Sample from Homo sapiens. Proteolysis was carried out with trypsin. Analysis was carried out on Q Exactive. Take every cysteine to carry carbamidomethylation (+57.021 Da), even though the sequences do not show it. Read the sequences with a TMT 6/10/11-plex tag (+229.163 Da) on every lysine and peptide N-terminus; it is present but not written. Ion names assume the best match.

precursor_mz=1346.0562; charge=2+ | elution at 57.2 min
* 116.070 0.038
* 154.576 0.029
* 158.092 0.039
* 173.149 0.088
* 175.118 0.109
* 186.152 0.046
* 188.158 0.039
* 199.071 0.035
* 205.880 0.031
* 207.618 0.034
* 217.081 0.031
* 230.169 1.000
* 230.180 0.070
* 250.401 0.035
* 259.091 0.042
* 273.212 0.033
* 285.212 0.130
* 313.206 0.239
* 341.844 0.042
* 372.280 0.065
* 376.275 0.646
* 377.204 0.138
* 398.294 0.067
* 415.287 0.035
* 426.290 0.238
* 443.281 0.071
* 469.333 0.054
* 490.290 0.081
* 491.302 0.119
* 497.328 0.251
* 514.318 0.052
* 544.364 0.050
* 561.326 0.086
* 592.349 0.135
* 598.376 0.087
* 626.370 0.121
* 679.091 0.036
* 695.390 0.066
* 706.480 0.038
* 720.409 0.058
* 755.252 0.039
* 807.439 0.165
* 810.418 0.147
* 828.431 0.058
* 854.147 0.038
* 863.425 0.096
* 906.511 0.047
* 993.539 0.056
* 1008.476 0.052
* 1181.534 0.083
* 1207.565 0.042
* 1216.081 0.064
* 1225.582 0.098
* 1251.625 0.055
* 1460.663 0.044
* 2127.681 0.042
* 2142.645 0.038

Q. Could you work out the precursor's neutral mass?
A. 2690.098 Da [(m/z − 1.00728) × 2].

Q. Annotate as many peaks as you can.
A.
- y1 +K, 376.275
- y2 +D, 491.302
- y3 +T, 592.349
- y4 +Q, 720.409
- y5 +S, 807.439
- y6 +V, 906.511
- y7 +S, 993.539
- y9 +EE, 1251.625
- b1 +M[Oxidation], 377.204
- b2 +L, 490.290
- b3 +A, 561.326
- b2-CH4SO, 426.290
- b3-CH4SO, 497.328
- b4-CH4SO, 626.370
- tag ion, 230.169

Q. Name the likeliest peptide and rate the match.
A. M[Oxidation]LAES[Phospho]DES[Phospho]GDEESVSQTDK - 99%

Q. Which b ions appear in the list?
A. b1, b2 and b3.

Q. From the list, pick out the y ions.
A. y1, y2, y3, y4, y5, y6, y7 and y9.

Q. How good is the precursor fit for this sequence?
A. The calculated m/z is 1346.0553, so the error is +0.7 ppm.